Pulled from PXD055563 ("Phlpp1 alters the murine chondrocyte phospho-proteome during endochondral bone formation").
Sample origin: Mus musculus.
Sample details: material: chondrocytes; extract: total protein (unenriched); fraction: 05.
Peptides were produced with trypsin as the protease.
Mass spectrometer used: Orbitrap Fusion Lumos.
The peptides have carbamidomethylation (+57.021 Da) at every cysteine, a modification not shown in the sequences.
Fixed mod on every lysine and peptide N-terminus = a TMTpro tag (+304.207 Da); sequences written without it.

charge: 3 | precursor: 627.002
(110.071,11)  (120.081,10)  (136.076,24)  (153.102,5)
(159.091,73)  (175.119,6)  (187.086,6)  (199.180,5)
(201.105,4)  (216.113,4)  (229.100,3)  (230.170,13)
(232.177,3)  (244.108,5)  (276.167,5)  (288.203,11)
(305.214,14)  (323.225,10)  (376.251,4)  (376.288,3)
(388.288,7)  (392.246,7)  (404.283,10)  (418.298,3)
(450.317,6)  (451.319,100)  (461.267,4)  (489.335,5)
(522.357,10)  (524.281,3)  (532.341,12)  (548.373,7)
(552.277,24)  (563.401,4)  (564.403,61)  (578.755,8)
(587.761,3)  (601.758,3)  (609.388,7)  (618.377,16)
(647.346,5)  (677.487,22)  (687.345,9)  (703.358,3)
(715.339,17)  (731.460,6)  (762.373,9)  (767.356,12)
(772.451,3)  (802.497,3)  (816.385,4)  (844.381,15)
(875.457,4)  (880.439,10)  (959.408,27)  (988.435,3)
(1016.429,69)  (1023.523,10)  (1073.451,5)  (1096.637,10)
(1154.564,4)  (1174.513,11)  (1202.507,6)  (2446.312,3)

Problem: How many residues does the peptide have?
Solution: The peptide has 10 residues.

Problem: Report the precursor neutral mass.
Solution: Neutral mass = 3 × (m/z − 1.00728) = 1877.984 Da.

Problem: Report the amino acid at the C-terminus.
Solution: Lysine, i.e. K.

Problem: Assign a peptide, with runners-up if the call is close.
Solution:
1) SCYEDGWLIK (very high)

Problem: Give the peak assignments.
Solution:
136.08  immonium Y
159.09  immonium W
216.11  internal GW-28
244.11  internal GW
305.21  whole tag
392.25  b1
451.32  y1
524.28  a2
552.28  b2
564.40  y2
677.49  y3
687.35  a3
715.34  b3
816.39  a4
844.38  b4
959.41  b5
988.44  a6
1016.43  b6
1174.51  a7
1202.51  b7